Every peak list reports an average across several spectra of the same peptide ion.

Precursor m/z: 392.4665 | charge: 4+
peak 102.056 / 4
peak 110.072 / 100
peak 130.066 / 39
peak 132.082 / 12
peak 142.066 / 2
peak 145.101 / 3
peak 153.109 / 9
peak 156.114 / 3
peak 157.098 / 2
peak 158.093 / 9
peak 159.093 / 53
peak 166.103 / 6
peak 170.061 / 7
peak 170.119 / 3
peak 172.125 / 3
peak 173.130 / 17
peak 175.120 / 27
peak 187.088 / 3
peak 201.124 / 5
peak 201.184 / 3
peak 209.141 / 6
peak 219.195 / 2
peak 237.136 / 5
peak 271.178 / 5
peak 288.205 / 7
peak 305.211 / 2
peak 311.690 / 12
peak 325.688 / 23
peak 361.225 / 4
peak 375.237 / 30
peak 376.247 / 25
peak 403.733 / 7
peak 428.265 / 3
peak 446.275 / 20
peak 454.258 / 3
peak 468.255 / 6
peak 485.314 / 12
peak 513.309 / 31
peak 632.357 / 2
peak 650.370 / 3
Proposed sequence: (itraq8)-AHHVGEWASLR [0.99]
Chemical formula: C63[13C]7H107N22[15N]O18
Cleavages seen: 9 of 10
Protein: Uncharacterized protein YccJ (yccJ, P0AB14)
Residues: 8-18
Protein's organism: Escherichia coli
Order not fixed by the main ion series: V4-G5
Identified fragments:
* 102.056 = imm E
* 110.072 = imm H
* 157.098 = int. VG
* 158.093 = y1-NH3
* 159.093 = imm W
* 173.130 = int. SL-CO
* 175.120 = y1
* 201.124 = int. SL
* 209.141 = int. HV-CO
* 237.136 = int. HV
* 271.178 = y2-NH3
* 288.205 = y2
* 305.211 = intact tag
* 325.688 = b3++
* 375.237 = y3
* 376.247 = b1
* 403.733 = b5++
* 428.265 = y4-H2O
* 446.275 = y4
* 468.255 = b6++
* 485.314 = a2
* 513.309 = b2
* 632.357 = y5
* 650.370 = b3

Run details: The biological source of the sample is Escherichia coli. Fragmentation mode: HCD.